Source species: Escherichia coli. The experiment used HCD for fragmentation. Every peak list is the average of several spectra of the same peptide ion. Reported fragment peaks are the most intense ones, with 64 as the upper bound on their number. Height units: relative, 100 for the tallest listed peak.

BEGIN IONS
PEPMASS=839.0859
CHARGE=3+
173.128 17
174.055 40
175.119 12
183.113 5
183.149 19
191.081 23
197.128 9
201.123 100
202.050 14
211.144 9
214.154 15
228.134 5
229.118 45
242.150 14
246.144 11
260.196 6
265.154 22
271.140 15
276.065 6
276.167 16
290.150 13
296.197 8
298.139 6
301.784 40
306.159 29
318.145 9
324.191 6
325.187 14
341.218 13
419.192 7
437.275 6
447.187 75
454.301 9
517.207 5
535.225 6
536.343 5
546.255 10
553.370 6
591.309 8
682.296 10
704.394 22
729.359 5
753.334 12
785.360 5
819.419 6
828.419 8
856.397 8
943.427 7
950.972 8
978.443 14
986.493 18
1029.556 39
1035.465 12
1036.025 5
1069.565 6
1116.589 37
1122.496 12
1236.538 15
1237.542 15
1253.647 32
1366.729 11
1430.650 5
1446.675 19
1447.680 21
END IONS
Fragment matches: 175.12: y1 +R, 306.16: y2 +M, 535.23: y4 +ND, 682.30: y5 +F, 753.33: y6 +A, 978.44: y8 +PQ, 1035.47: y9 +G, 1122.50: y10 +S, 1236.54: y11 +N, 1446.68: y13 +PL, 242.15: b2 +QI, 341.22: b3 +V, 454.30: b4 +L, 553.37: b5 +V, 828.42: b7 +DC[+57.0215], 1069.57: b9 +LQ, 324.19: b3-NH3, 437.28: b4-NH3, 536.34: b5-NH3, 214.15: a2, 325.19: int(PLN), 517.21: int(DC[+57.0215]LQ), 1237.54: y11 isotope, 1447.68: y13 isotope
Sequence: QIVLVDC[+57.0215]LQPLNSGPQAFNDMR, 99%
Backbone bonds with an ion: 15 of 21
From protein: Ras-like GTPase YcjX (ycjX, P76046)